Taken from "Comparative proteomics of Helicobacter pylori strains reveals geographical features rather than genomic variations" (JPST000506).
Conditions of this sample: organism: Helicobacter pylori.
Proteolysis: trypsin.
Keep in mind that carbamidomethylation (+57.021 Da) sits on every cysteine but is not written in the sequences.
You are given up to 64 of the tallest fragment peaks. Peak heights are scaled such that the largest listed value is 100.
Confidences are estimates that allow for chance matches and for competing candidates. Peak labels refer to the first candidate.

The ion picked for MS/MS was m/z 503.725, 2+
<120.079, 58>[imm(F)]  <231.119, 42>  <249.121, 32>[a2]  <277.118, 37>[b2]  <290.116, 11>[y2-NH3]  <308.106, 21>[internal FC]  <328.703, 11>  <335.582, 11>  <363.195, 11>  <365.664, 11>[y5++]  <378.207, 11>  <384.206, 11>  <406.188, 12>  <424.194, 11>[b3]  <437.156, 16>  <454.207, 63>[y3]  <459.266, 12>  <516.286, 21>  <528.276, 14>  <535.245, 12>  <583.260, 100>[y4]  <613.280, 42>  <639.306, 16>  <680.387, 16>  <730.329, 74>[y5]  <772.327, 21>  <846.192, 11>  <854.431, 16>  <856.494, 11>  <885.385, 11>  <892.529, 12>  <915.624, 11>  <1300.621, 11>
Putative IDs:
1. EFFEFCK (65%)